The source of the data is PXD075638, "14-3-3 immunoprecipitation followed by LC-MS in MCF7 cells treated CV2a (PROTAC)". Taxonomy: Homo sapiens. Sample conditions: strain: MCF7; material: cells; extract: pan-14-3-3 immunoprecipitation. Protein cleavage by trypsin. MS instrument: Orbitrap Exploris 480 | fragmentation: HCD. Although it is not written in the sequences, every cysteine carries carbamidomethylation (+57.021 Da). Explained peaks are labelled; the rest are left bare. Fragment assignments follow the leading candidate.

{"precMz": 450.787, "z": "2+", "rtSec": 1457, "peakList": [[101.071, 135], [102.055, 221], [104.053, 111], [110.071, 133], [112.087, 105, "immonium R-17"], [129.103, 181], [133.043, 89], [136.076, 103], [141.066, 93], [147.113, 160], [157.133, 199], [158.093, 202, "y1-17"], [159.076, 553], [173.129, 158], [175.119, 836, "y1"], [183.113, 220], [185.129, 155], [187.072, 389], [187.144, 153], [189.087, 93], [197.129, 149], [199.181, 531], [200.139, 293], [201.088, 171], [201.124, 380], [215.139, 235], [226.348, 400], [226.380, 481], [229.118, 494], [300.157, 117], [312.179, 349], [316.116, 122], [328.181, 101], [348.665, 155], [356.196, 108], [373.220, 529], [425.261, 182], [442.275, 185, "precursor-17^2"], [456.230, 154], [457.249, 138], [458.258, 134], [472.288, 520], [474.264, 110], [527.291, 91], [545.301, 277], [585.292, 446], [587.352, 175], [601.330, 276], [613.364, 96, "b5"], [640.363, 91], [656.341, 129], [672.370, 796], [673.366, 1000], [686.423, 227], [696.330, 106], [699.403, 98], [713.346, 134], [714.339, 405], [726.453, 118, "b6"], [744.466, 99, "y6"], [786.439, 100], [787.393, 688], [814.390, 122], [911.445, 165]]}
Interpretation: RLQ[+0.9840]TLLR [speculative, 30%]; else TLLERLR [speculative, 5%]
Different peptides fit this precursor.
Precursor neutral mass: 899.559 Da